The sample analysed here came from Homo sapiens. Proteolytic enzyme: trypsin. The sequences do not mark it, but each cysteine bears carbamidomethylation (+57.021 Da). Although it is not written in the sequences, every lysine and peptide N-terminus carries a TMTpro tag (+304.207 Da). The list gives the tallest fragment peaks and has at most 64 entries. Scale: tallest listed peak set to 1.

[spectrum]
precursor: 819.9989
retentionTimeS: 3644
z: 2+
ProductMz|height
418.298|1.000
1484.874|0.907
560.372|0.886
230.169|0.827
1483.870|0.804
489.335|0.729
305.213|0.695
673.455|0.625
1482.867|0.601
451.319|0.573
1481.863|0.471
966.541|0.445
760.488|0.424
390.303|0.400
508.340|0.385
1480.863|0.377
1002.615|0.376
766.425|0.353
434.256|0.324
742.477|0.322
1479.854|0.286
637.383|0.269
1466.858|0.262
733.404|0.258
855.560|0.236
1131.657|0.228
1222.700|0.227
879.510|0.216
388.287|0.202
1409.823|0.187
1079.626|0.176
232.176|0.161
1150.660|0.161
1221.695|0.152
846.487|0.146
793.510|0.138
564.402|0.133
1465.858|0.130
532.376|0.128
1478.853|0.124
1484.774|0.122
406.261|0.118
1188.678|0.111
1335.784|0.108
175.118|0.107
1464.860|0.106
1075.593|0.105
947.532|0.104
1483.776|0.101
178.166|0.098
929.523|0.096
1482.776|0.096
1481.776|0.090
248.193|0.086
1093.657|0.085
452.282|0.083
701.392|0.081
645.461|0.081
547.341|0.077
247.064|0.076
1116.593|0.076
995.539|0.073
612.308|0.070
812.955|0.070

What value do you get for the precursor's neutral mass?
Using (m/z − 1.00728) × 2, the mass is 1637.983 Da.

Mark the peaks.
451.319 y1 +K, 508.340 y2 +G, 637.383 y3 +E, 766.425 y4 +E, 879.510 y5 +I, 966.541 y6 +S, 1079.626 y7 +L, 1150.660 y8 +A, 1221.695 y9 +A, 418.298 b1 +L, 489.335 b2 +A, 560.372 b3 +A, 673.455 b4 +L, 760.488 b5 +S, 1002.615 b7 +IE, 1131.657 b8 +E, 1188.678 b9 +G, 742.477 b5-H2O, 855.560 b6-H2O, 390.303 a1, 532.376 a3, 645.461 a4, 305.213 cleaved tag, 1222.700 y9 isotope

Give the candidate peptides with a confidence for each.
LAALSIEEGK (confidence 99%)

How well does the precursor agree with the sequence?
-1.0 ppm, based on a calculated m/z of 819.9997.

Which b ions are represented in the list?
b1, b2, b3, b4, b5, b7, b8 and b9.